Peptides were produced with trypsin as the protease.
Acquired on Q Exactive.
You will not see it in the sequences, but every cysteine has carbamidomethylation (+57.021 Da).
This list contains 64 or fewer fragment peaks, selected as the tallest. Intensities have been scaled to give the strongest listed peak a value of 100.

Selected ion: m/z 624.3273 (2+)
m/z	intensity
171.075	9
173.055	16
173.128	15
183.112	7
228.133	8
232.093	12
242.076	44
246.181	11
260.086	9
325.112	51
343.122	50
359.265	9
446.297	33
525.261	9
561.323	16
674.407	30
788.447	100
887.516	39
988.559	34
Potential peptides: {"DGSTVNLDSLVK": "99%"}
Calculated mass: 1246.6405 Da | Bonds covered: 9 of 11 | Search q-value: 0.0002 | Residues whose order the peaks leave open: D1-G2, V11-K12
Matched peaks:
173.055 → b2+
228.133 → int NL
232.093 → a3+
242.076 → b3-H2O+
246.181 → y2+
260.086 → b3+
343.122 → b4-H2O+
359.265 → y3+
446.297 → y4+
561.323 → y5+
674.407 → y6+
788.447 → y7+
887.516 → y8+
988.559 → y9+